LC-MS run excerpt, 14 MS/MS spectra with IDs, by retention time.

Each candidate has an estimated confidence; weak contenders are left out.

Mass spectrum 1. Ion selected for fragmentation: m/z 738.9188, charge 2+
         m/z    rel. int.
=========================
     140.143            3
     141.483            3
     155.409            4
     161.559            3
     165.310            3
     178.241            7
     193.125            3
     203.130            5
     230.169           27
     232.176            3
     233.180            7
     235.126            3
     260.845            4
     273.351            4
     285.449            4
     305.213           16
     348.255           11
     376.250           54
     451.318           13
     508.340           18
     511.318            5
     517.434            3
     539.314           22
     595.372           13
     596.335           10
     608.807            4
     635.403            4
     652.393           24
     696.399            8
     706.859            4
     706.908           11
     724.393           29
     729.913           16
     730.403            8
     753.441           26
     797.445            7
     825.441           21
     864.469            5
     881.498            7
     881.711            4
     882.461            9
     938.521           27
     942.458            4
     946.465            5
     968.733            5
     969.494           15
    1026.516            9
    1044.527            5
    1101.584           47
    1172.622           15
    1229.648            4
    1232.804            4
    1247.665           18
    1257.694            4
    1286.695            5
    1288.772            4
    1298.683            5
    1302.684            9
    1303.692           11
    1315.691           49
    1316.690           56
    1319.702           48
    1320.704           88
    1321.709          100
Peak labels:
451.318 y1 +K[TMTpro]
508.340 y2 +G
595.372 y3 +S
652.393 y4 +G
753.441 y5 +T
881.498 y6 +Q
938.521 y7 +G
1101.584 y8 +Y
376.250 b1 +[TMTpro]-A
539.314 b2 +Y
596.335 b3 +G
724.393 b4 +Q
825.441 b5 +T
882.461 b6 +G
969.494 b7 +S
1026.516 b8 +G
348.255 a1
511.318 a2
696.399 a4
797.445 a5
729.913 precursor-H2O(2+)
730.403 precursor-NH3(2+)
305.213 cleaved tag
Top hit: [TMTpro]-AYGQTGSGK[TMTpro]
Posterior probability: 0.99
Close rivals: none close
Error: +0.1 ppm
Bonds covered: 8 of 8
Specificity: one end was not made by the enzyme
Residues the ladder does not order: none

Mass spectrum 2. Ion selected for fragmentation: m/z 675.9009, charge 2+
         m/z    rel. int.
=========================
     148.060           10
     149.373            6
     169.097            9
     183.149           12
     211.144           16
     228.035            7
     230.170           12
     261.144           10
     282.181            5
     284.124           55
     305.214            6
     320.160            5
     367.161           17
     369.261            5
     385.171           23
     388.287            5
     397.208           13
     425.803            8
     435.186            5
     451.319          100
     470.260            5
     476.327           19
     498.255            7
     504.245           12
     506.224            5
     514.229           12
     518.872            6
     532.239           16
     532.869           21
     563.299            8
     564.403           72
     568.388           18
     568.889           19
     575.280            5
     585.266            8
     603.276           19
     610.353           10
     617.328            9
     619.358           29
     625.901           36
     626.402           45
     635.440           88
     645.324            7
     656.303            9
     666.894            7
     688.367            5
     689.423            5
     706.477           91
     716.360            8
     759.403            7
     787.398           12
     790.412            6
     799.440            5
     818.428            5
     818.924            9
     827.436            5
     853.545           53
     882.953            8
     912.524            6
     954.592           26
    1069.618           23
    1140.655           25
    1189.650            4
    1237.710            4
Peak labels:
451.319 y1 +K[TMTpro]
564.403 y2 +L
635.440 y3 +A
706.477 y4 +A
853.545 y5 +F
954.592 y6 +T
1069.618 y7 +D
1140.655 y8 +A
1237.710 y9 +P
619.358 y9(2+)
211.144 b2 +IP
282.181 b3 +A
397.208 b4 +D
498.255 b5 +T
645.324 b6 +F
716.360 b7 +A
787.398 b8 +A
610.353 y9-H2O(2+)
183.149 a2
470.260 a5
617.328 a6
688.367 a7
759.403 a8
666.894 precursor-H2O(2+)
169.097 int PA
284.124 int PAD
320.160 int TFA
385.171 int PADT
435.186 int ADTF
532.239 int PADTF
603.276 int PADTFA
305.214 cleaved tag
Top hit: IPADTFAALK[TMTpro]
Posterior probability: 0.99
Close rivals: none close
Error: -0.5 ppm
Bonds covered: 9 of 9
From protein: Ras GTPase-activating-like protein IQGAP1 (IQGAP1, P46940)
Residues the ladder does not order: none

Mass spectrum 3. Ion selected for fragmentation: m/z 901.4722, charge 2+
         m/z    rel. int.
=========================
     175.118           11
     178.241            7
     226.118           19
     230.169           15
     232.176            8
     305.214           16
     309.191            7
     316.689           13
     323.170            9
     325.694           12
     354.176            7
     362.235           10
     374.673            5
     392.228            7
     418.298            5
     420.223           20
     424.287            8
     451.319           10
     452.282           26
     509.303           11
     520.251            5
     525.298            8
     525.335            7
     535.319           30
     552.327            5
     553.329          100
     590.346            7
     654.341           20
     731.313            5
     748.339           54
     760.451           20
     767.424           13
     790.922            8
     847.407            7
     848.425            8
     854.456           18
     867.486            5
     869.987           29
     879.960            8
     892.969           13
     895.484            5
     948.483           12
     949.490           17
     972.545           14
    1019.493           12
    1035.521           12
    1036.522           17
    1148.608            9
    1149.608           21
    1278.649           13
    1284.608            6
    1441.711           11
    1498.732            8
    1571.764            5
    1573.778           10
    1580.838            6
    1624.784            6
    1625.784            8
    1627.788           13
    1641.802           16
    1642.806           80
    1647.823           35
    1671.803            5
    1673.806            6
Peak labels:
175.118 y1 +R
948.483 y9
1035.521 y10 +S
1148.608 y11 +L
362.235 b1 +[TMTpro]-G
525.298 b2 +Y
654.341 b3 +E
767.424 b4 +L
854.456 b5 +S
520.251 y4-NH3
305.214 cleaved tag
Top hit: [TMTpro]-GYELSPTAAANFTR
Posterior probability: 0.85
Close rivals: none close
Error: -1.8 ppm
Bonds covered: 6 of 13
From protein: Proteasome subunit beta type-2 (PSMB2, P49721)
Specificity: one end was not made by the enzyme
Residues the ladder does not order: P6-T13

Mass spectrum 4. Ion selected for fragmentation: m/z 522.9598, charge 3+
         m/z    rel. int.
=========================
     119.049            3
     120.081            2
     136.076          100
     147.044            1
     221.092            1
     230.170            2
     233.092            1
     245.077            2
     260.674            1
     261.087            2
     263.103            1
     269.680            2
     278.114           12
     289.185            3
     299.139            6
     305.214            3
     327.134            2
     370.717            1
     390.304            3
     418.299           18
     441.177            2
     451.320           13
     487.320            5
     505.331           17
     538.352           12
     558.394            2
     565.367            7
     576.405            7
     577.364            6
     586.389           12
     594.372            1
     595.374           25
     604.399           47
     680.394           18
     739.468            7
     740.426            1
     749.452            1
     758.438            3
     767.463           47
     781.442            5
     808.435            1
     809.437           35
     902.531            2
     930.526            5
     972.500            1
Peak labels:
451.320 y1 +K[TMTpro]
538.352 y2 +S
269.680 y2(2+)
595.374 y3 +G
758.438 y4 +Y
418.299 b1 +[TMTpro]-L
565.367 b2 +F
680.394 b3 +D
809.437 b4 +E
972.500 b5 +Y
260.674 y2-H2O(2+)
577.364 y3-H2O
289.185 y3-H2O(2+)
740.426 y4-H2O
370.717 y4-H2O(2+)
390.304 a1
781.442 a4
221.092 int YG
245.077 int DE
263.103 int FD
120.081 imm(F)
136.076 imm(Y)
305.214 cleaved tag
Top hit: [TMTpro]-LFDEYGSK[TMTpro]
Posterior probability: 0.99
Close rivals: none close
Error: -0.7 ppm
Bonds covered: 7 of 7
Specificity: one end was not made by the enzyme
Residues the ladder does not order: none

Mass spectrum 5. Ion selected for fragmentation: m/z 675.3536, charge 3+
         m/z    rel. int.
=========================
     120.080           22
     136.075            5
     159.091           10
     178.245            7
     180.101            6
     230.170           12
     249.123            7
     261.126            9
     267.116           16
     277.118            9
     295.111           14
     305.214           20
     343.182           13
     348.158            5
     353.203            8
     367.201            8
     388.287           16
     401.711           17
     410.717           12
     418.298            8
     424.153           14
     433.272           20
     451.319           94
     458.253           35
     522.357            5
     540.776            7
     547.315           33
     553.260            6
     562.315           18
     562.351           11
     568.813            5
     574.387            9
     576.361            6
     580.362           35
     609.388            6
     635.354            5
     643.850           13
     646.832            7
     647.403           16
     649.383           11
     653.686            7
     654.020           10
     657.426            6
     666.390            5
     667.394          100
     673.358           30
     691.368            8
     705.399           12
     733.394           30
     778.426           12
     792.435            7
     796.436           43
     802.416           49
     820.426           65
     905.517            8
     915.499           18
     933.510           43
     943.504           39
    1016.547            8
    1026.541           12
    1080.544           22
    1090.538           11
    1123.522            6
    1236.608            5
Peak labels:
451.319 y1 +K[TMTpro]
580.362 y2 +E
667.394 y3 +S
796.436 y4 +E
943.504 y5 +F
1090.538 y6 +M[Oxidation]
433.272 b1 +[TMTpro]-Q
547.315 b2 +N
733.394 b3 +W
820.426 b4 +S
933.510 b5 +I
1080.544 b6 +M[Oxidation]
562.351 y2-H2O
649.383 y3-H2O
778.426 y4-H2O
1026.541 y6-CH4SO
802.416 b4-H2O
915.499 b5-H2O
1016.547 b6-CH4SO
705.399 a3
792.435 a4
905.517 a5
653.686 precursor-CH4SO(3+)
249.123 int FE-CO
261.126 int IM[Oxidation]
267.116 int M[Oxidation]F-CO
277.118 int FE
295.111 int M[Oxidation]F
348.158 int SIM[Oxidation]
424.153 int M[Oxidation]FE
120.080 imm(F)
159.091 imm(W)
305.214 cleaved tag
654.020 precursor-CH4SO(3+) iso1
Top hit: [TMTpro]-QNWSIM[Oxidation]FESEK[TMTpro] at M+1
Posterior probability: 0.99
Close rivals: none close
Bonds covered: 10 of 10
From protein: FK506-binding protein 15 (FKBP15, Q5T1M5)
Residues the ladder does not order: none

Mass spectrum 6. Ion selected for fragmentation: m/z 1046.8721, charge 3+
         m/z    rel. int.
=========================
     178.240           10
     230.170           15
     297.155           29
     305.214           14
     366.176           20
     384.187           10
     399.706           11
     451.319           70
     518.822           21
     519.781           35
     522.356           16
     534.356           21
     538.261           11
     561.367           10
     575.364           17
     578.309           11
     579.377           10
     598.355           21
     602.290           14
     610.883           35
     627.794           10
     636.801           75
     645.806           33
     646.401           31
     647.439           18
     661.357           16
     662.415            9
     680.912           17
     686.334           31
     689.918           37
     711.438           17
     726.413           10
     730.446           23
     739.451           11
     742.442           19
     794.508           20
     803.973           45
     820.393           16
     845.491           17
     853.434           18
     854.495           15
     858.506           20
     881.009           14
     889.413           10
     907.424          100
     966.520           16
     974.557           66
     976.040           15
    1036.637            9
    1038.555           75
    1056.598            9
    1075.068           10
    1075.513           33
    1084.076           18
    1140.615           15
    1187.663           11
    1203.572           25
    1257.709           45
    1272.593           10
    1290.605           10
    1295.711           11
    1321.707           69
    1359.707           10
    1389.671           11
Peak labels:
451.319 y1 +K[TMTpro]
522.356 y2 +A
726.413 y4 +GM[Oxidation]
1038.555 y7 +PTN
519.781 y7(2+)
1321.707 y10 +PSV
661.357 y10(2+)
820.393 b5
907.424 b6 +S
1075.513 b8 +PA
1203.572 b9 +Q
1290.605 b10 +S
1389.671 b11 +V
662.415 y4-CH4SO
974.557 y7-CH4SO
1257.709 y10-CH4SO
889.413 b6-H2O
1272.593 b10-H2O
297.155 int PAQ
384.187 int SPAQ
305.214 cleaved tag
Top hit: [TMTpro]-PGSNC[Carbamidomethyl]SPAQSVLSEVPSVPTNGM[Oxidation]AK[TMTpro]
Posterior probability: 0.90
Close rivals: none close
Error: -1.2 ppm
Bonds covered: 11 of 24
From protein: Ubiquitin-like modifier-activating enzyme 1 (UBA1, P22314)
Residues the ladder does not order: P1-C5, P7-A8, L12-V15, P16-V18, P19-N21, G22-M23

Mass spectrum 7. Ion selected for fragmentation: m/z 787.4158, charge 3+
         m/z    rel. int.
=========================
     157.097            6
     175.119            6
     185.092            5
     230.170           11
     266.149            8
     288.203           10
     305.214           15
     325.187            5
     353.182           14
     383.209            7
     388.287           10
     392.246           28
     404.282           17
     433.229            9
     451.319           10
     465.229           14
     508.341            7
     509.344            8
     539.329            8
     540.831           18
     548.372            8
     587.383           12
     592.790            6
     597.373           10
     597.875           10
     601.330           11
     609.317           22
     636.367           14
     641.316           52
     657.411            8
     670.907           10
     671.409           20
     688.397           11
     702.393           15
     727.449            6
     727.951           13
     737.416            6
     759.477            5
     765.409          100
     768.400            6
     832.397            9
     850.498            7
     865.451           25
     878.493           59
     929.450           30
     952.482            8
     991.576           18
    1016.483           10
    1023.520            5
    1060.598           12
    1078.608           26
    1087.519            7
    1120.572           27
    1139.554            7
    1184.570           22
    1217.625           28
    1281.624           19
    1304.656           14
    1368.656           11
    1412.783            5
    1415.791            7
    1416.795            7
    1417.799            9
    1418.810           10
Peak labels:
175.119 y1 +R
832.397 y7
929.450 y8 +P
465.229 y8(2+)
1016.483 y9 +S
1087.519 y10 +A
1184.570 y11 +P
592.790 y11(2+)
1281.624 y12 +P
641.316 y12(2+)
1368.656 y13 +S
392.246 b1 +[TMTpro]-S
636.367 b3 +PF
765.409 b4 +E
878.493 b5 +I
991.576 b6 +I
1078.608 b7 +S
768.400 y7-CH4SO
865.451 y8-CH4SO
433.229 y8-CH4SO(2+)
952.482 y9-CH4SO
1023.520 y10-CH4SO
1120.572 y11-CH4SO
1217.625 y12-CH4SO
609.317 y12-CH4SO(2+)
1304.656 y13-CH4SO
1060.598 b7-H2O
1412.783 b11-H2O
737.416 a4
850.498 a5
157.097 int VG
185.092 int SP
266.149 int PPA
353.182 int SPPA
305.214 cleaved tag
Top hit: [TMTpro]-SPFEIISPPASPPEM[Oxidation]VGQR at M+1
Posterior probability: 0.98
Close rivals: none close
Bonds covered: 12 of 18
From protein: Microtubule-associated protein 1A (MAP1A, P78559)
Residues the ladder does not order: P2-F3, P13-Q18

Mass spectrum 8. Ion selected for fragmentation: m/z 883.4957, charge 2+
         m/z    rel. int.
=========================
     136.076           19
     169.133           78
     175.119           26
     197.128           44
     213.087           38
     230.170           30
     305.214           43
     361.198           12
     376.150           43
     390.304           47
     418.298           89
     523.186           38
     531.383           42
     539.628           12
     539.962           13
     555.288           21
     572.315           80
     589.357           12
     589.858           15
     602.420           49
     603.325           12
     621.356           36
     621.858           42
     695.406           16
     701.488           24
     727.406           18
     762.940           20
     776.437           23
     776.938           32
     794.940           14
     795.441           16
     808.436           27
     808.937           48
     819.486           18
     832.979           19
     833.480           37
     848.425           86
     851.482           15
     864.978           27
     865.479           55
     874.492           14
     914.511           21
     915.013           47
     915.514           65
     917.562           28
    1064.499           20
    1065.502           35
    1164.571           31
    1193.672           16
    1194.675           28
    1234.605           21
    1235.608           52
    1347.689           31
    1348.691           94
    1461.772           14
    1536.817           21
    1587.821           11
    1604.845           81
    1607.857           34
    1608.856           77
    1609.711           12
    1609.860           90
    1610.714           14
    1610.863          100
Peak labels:
175.119 y1 +R
572.315 y5
848.425 y7 +FE
1064.499 y9 +TD
1234.605 y11 +AV
1347.689 y12 +L
418.298 b1 +[TMTpro]-I
531.383 b2 +L
602.420 b3 +A
701.488 b4 +V
917.562 b6 +TD
1193.672 b8 +FE
555.288 y5-NH3
390.304 a1
305.214 cleaved tag
1065.502 y9 iso1
1194.675 b8 iso1
1235.608 y11 iso1
1348.691 y12 iso1
Top hit: [TMTpro]-ILAVTDFEPTQAR at M+1
Posterior probability: 0.99
Close rivals: none close
Bonds covered: 7 of 12
From protein: Endoplasmic reticulum aminopeptidase 2 (ERAP2, Q6P179)
Residues the ladder does not order: T5-D6, F7-E8, P9-A12

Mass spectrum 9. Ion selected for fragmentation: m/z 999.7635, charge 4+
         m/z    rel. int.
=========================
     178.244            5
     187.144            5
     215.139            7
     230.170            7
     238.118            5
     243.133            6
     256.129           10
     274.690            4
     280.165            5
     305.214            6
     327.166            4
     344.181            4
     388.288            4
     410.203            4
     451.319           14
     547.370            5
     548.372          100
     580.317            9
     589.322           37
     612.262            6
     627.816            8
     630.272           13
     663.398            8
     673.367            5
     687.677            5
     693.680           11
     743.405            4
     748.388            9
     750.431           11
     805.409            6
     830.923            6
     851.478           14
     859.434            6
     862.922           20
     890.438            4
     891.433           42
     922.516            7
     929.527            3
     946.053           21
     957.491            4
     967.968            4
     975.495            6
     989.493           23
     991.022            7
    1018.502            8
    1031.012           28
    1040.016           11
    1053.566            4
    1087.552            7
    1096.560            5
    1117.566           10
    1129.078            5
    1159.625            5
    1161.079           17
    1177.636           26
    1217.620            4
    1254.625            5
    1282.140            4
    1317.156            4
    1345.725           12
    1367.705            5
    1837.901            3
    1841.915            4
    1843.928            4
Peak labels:
451.319 y1 +K[TMTpro]
548.372 y2 +P
274.690 y2(2+)
663.398 y3 +D
750.431 y4 +S
851.478 y5 +T
922.516 y6 +A
1177.636 y9 +PGT
589.322 y9(2+)
1345.725 y11 +PA
673.367 y11(2+)
743.405 b4
890.438 b5 +M[Oxidation]
1018.502 b6 +Q
1117.566 b7 +V
1254.625 b8 +H
627.816 b8(2+)
1367.705 b9 +I
748.388 b10(2+) +Q
805.409 b11(2+) +N
862.922 b12(2+) +D
891.433 b13(2+) +G
989.493 b15(2+) +PV
1040.016 b16(2+) +T
1096.560 b17(2+) +I
1161.079 b18(2+) +E
1217.620 b19(2+) +L
1282.140 b20(2+) +E
1159.625 y9-H2O
580.317 y9-H2O(2+)
1053.566 b7-CH4SO
1031.012 b16-H2O(2+)
1087.552 b17-H2O(2+)
1317.156 b21-NH3(2+)
187.144 int TI-CO
215.139 int TI
238.118 int SPA-H2O
243.133 int IE
256.129 int SPA
327.166 int APGT
344.181 int TIE
305.214 cleaved tag
Top hit: [TMTpro]-FGAYM[Oxidation]QVHIQNDGPVTIELESPAPGTATSDPK[TMTpro] at M+1
Posterior probability: 0.99
Close rivals: none close
Bonds covered: 24 of 31
From protein: D-aminoacyl-tRNA deacylase 1 (DTD1, Q8TEA8)
Residues the ladder does not order: F1-Y4, P14-V15, P22-A23, P24-T26

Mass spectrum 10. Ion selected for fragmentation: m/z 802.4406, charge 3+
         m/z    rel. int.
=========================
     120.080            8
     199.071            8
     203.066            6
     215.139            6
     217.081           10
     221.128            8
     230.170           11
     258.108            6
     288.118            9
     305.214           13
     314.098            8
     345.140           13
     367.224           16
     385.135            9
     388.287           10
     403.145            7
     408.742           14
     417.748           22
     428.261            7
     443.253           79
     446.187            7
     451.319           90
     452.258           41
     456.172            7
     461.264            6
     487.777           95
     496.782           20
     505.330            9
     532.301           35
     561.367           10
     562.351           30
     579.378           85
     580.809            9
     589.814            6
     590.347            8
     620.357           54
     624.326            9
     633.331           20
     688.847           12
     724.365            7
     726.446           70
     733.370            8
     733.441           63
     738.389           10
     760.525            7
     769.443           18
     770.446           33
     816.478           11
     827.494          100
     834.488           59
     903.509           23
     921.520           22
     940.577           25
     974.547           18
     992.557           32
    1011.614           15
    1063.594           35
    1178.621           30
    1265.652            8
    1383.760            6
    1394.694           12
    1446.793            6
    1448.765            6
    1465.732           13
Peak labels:
451.319 y1 +K[TMTpro]
579.378 y2 +Q
726.446 y3 +F
827.494 y4 +T
940.577 y5 +I
1011.614 y6 +A
505.330 b2 +[TMTpro]-SI
620.357 b3 +D
733.441 b4 +I
834.488 b5 +T
921.520 b6 +S
992.557 b7 +A
1063.594 b8 +A
1178.621 b9 +D
1265.652 b10 +S
1394.694 b11 +E
1465.732 b12 +A
561.367 y2-H2O
562.351 y2-NH3
816.478 b5-H2O
903.509 b6-H2O
974.547 b7-H2O
199.071 int SE-H2O
203.066 int DS
215.139 int IT
217.081 int SE
258.108 int AAD
288.118 int SEA
345.140 int SAAD
403.145 int ADSE
443.253 int IDIT
120.080 imm(F)
305.214 cleaved tag
Top hit: [TMTpro]-SIDITSAADSEAITFQK[TMTpro]
Posterior probability: 0.99
Close rivals: none close
Error: +0.7 ppm
Bonds covered: 15 of 16
From protein: Calpain-2 catalytic subunit (CAPN2, P17655)
Specificity: one end was not made by the enzyme
Residues the ladder does not order: S1-I2

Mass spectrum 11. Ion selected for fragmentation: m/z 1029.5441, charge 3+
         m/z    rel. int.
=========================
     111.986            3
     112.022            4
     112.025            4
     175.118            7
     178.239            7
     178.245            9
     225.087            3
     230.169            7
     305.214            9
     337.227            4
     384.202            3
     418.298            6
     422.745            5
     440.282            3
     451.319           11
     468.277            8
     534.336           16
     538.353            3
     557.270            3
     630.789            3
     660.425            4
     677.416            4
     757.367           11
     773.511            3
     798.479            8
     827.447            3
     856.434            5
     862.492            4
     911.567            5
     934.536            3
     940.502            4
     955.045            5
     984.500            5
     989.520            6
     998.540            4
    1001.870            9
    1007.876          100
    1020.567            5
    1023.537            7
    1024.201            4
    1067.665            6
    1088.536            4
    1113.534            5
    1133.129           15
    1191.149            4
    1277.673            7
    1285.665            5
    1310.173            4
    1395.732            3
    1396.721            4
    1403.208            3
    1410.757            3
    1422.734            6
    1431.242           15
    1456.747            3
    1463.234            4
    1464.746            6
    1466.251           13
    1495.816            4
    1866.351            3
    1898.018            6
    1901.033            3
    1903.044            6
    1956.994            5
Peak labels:
175.118 y1 +R
798.479 y8
911.567 y9 +I
1067.665 y10 +R
534.336 y10(2+)
468.277 b1 +[TMTpro]-Y
757.367 b4 +SSD
856.434 b5 +V
984.500 b6 +Q
1113.534 b7 +E
1495.816 y15-NH3
1422.734 b10-CH4SO
440.282 a1
1007.876 precursor-CH4SO(3+)
1023.537 precursor-NH3(3+)
305.214 cleaved tag
Top hit: [TMTpro]-YSSDVQEM[Oxidation]ILSSATADRIPIAVSGVR at M+1
Posterior probability: 0.90
Close rivals: none close
Bonds covered: 9 of 25
From protein: Stalled ribosome sensor GCN1 (GCN1, Q92616)
Residues the ladder does not order: S2-D4, M8-D16, P19-V25

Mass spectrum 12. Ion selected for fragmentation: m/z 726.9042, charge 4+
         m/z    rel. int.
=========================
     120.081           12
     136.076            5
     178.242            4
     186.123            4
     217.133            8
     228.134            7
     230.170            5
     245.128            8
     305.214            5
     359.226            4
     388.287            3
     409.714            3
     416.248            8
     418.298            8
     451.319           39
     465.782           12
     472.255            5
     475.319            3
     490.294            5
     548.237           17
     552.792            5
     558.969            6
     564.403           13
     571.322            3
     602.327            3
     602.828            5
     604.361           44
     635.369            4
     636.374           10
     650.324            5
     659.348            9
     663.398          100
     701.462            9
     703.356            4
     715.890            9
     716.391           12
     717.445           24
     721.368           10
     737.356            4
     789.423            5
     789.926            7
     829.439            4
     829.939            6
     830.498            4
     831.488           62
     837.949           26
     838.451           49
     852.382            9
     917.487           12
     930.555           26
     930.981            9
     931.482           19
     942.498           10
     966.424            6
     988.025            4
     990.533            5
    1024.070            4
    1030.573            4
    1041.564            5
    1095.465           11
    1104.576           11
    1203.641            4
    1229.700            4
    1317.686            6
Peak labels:
451.319 y1 +K[TMTpro]
564.403 y2 +I
701.462 y3 +H
830.498 y4 +E
990.533 y5 +C[Carbamidomethyl]
1104.576 y6 +N
552.792 y6(2+)
1203.641 y7 +V
602.327 y7(2+)
1317.686 y8 +N
659.348 y8(2+)
715.890 y9(2+) +L
789.423 y10(2+) +F
837.949 y11(2+) +P
558.969 y11(3+)
930.981 y13(2+) +GE
829.439 y19(3+)
418.298 b1 +[TMTpro]-L
475.319 b2 +G
604.361 b3 +E
717.445 b4 +I
831.488 b5 +N
930.555 b6 +V
1229.700 b9 +IGE
217.133 int PF-CO
228.134 int IN
245.128 int PF
472.255 int PFLN
571.322 int PFLNV
120.081 imm(F)
305.214 cleaved tag
602.828 y7(2+) iso1
716.391 y9(2+) iso1
789.926 y10(2+) iso1
838.451 y11(2+) iso1
931.482 y13(2+) iso1
Top hit: [TMTpro]-LGEINVIGEPFLNVNC[Carbamidomethyl]EHIK[TMTpro] at M+1
Posterior probability: 0.99
Close rivals: none close
Bonds covered: 18 of 19
From protein: DNA replication licensing factor MCM4 (MCM4, P33991)
Residues the ladder does not order: G8-E9

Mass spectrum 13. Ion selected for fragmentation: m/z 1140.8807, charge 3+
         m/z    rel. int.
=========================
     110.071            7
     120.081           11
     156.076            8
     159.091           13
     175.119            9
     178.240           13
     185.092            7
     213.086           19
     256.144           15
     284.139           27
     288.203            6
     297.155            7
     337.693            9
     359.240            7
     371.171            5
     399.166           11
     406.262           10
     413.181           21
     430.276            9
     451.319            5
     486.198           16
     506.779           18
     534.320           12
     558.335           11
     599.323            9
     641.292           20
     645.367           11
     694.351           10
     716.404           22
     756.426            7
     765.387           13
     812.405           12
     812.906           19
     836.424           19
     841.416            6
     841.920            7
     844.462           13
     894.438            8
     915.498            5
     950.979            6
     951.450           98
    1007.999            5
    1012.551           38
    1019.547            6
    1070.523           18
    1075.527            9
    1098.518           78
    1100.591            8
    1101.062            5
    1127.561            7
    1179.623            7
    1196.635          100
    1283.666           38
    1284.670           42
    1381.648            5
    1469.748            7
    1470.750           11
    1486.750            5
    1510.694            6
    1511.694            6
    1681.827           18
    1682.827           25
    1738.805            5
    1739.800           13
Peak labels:
175.119 y1 +R
288.203 y2 +L
359.240 y3 +A
430.276 y4 +A
558.335 y6 +GA
645.367 y7 +S
716.404 y8 +A
844.462 y9 +Q
915.498 y10 +A
1012.551 y11 +P
506.779 y11(2+)
1196.635 y13 +PS
1283.666 y14 +S
1469.748 y15 +W
1681.827 y17 +PD
841.416 y17(2+)
406.262 b1 +[TMTpro]-T
534.320 b2 +Q
694.351 b3 +C[Carbamidomethyl]
765.387 b4 +A
836.424 b5 +A
951.450 b6 +D
1098.518 b7 +F
1381.648 b9 +PW
1510.694 b10 +E
1738.805 b12 +LD
1070.523 a7
185.092 int SP
213.086 int DP
256.144 int PW-CO
284.139 int PW
297.155 int PAQ
371.171 int WSP
399.166 int PDW
413.181 int PWE
486.198 int PDWS
641.292 int PWELD
120.081 imm(F)
159.091 imm(W)
841.920 y17(2+) iso1
1284.670 y14 iso1
1470.750 y15 iso1
1511.694 b10 iso1
1682.827 y17 iso1
1739.800 b12 iso1
Top hit: [TMTpro]-TQC[Carbamidomethyl]AADFPWELDPDWSPSPAQASGAAALR at M+1
Posterior probability: 0.99
Close rivals: none close
Bonds covered: 23 of 28
From protein: Prolyl 3-hydroxylase 1 (P3H1, Q32P28)
Residues the ladder does not order: P8-W9, L11-D12, P13-D14, P17-S18, G24-A25

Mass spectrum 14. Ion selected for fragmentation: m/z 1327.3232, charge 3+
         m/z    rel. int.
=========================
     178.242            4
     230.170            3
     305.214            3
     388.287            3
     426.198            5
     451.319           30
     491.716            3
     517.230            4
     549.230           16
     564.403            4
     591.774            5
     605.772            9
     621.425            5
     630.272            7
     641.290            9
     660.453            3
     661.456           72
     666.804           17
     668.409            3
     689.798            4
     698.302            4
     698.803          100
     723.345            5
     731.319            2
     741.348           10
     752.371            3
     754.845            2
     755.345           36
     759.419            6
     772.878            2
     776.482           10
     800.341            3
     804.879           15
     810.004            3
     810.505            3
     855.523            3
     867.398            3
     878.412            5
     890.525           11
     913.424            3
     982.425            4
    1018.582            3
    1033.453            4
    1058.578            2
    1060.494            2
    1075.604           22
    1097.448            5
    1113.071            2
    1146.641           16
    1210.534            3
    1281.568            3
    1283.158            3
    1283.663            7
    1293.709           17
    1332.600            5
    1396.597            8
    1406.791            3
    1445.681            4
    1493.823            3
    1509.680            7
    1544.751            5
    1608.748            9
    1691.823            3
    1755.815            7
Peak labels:
451.319 y1 +K[TMTpro]
564.403 y2 +L
661.456 y3 +P
776.482 y4 +D
890.525 y5 +N
1018.582 y6 +Q
1075.604 y7 +G
1146.641 y8 +A
1293.709 y9 +F
1406.791 y10 +I
1493.823 y11 +S
752.371 b3 +[TMTpro]-M[Oxidation]YH
867.398 b4 +D
982.425 b5 +D
491.716 b5(2+)
1097.448 b6 +D
549.230 b6(2+)
1210.534 b7 +L
605.772 b7(2+)
1281.568 b8 +A
641.290 b8(2+)
1396.597 b9 +D
698.803 b9(2+)
1509.680 b10 +L
755.345 b10(2+)
1608.748 b11 +V
804.879 b11(2+)
1755.815 b12 +F
878.412 b12(2+)
1058.578 y7-NH3
1283.663 y22-NH3(2+)
1033.453 b6-CH4SO
1332.600 b9-CH4SO
689.798 b9-H2O(2+)
1445.681 b10-CH4SO
1544.751 b11-CH4SO
1691.823 b12-CH4SO
305.214 cleaved tag
Top hit: [TMTpro]-M[Oxidation]YHDDDLADLVFPSSATADTSIFAGQNDPLK[TMTpro] at M+1
Posterior probability: 0.99
Close rivals: none close
Bonds covered: 21 of 30
From protein: Microtubule-associated protein 4 (MAP4, P27816)
Residues the ladder does not order: M1-H3, P13-T20

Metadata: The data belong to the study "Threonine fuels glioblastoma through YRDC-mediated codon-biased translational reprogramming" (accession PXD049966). Source organism: Homo sapiens. The sample: strain: GSC456; material: glioblastoma stem cells; health: glioblastoma; fraction: 04. The sample was digested using trypsin. Note that the data were acquired on Orbitrap Fusion Lumos with HCD fragmentation.